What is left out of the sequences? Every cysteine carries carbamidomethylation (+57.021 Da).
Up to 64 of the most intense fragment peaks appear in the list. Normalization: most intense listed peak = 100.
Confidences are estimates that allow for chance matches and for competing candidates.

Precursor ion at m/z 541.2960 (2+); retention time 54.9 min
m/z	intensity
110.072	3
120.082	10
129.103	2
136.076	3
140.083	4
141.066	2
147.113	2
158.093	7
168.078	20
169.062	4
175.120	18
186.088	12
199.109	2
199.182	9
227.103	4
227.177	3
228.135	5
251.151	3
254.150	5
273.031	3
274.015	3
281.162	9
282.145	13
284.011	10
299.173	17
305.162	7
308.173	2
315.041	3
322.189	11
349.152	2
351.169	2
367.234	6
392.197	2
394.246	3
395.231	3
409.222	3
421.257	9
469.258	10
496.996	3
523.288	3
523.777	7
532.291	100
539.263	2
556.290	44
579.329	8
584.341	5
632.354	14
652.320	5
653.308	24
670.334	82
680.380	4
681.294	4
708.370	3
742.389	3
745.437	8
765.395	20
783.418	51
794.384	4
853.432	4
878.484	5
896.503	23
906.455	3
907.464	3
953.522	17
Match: QGLLNSFFR [99%]
Modifications: none
Mass error: +5.4 ppm
Explained intensity: 76%
Cleavages seen: 8 of 8
Protein's organism: Homo sapiens
Measured neutral mass: 1080.577 Da
Residues whose order the peaks leave open: none
Ion assignments: 532.291 -> parent-H2O^2+; 670.334 -> y5; 783.418 -> y6; 556.290 -> y4; 653.308 -> y5-NH3; 896.503 -> y7; 168.078 -> b2-H2O; 175.120 -> y1; 299.173 -> b3; 953.522 -> y8; 282.145 -> b3-NH3; 186.088 -> b2; 322.189 -> y2; 469.258 -> y3; 120.082 -> imm F; 281.162 -> b3-H2O; 199.182 -> internal-LL-CO; 158.093 -> a2; 305.162 -> y2-NH3; 228.135 -> internal-LN; 652.320 -> y5-H2O; 169.062 -> b2-NH3; 907.464 -> b8; 395.231 -> b4-NH3; 394.246 -> b4-H2O; 742.389 -> b7-H2O; 227.177 -> internal-LL; 349.152 -> internal-NSF; 539.263 -> y4-NH3

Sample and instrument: This one is from Homo sapiens. Tandem mass spectra were obtained by HCD.